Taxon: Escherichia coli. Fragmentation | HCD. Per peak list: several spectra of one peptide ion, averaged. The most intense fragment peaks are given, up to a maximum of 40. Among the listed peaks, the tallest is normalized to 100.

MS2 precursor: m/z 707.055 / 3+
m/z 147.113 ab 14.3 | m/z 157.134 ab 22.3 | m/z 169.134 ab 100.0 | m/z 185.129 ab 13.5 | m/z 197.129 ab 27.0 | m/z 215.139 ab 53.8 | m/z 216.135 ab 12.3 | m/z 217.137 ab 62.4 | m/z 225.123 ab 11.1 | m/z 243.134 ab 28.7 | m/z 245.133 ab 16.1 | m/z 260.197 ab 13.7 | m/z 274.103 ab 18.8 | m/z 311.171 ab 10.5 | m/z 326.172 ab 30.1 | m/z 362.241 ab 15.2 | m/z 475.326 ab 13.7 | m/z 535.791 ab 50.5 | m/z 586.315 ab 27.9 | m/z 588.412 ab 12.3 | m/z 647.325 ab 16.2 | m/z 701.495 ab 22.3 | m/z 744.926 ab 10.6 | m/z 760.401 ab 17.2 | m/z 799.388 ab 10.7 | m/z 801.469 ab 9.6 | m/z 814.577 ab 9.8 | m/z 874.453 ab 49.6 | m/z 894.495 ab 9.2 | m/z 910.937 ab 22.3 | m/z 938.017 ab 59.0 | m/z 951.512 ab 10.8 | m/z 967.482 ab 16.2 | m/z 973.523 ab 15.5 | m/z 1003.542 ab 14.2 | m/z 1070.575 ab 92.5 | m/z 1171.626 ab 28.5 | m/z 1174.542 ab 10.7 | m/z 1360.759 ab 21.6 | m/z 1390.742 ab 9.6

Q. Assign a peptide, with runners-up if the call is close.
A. LMSGEIKGDQDMILLLSKK, probability 0.99

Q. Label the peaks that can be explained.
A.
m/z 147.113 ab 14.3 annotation y1 | m/z 157.134 ab 22.3 annotation ? | m/z 169.134 ab 100.0 annotation ? | m/z 185.129 ab 13.5 annotation ? | m/z 197.129 ab 27.0 annotation ? | m/z 215.139 ab 53.8 annotation ? | m/z 216.135 ab 12.3 annotation ? | m/z 217.137 ab 62.4 annotation a2 | m/z 225.123 ab 11.1 annotation ? | m/z 243.134 ab 28.7 annotation ? | m/z 245.133 ab 16.1 annotation b2 | m/z 260.197 ab 13.7 annotation ? | m/z 274.103 ab 18.8 annotation internal SGE | m/z 311.171 ab 10.5 annotation ? | m/z 326.172 ab 30.1 annotation ? | m/z 362.241 ab 15.2 annotation y3 | m/z 475.326 ab 13.7 annotation y4 | m/z 535.791 ab 50.5 annotation ? | m/z 586.315 ab 27.9 annotation ? | m/z 588.412 ab 12.3 annotation y5 | m/z 647.325 ab 16.2 annotation ? | m/z 701.495 ab 22.3 annotation y6 | m/z 744.926 ab 10.6 annotation y13++ | m/z 760.401 ab 17.2 annotation ? | m/z 799.388 ab 10.7 annotation ? | m/z 801.469 ab 9.6 annotation y14++ | m/z 814.577 ab 9.8 annotation y7 | m/z 874.453 ab 49.6 annotation ? | m/z 894.495 ab 9.2 annotation y16++ | m/z 910.937 ab 22.3 annotation ? | m/z 938.017 ab 59.0 annotation y17++ | m/z 951.512 ab 10.8 annotation ? | m/z 967.482 ab 16.2 annotation ? | m/z 973.523 ab 15.5 annotation ? | m/z 1003.542 ab 14.2 annotation y18++ | m/z 1070.575 ab 92.5 annotation ? | m/z 1171.626 ab 28.5 annotation ? | m/z 1174.542 ab 10.7 annotation b11 | m/z 1360.759 ab 21.6 annotation y12 | m/z 1390.742 ab 9.6 annotation ?

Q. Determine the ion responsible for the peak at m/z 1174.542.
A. The peak at m/z 1174.542 belongs to b11, i.e. the first 11 residues (LMSGEIKGDQD), charge 1+.

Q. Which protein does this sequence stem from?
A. Fumarate and nitrate reduction regulatory protein (fnr, P0A9E5), residues 146 to 164.

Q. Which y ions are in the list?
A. y1, y3, y4, y5, y6, y7, y12, y13, y14, y16, y17 and y18.

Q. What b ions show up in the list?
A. b2 and b11.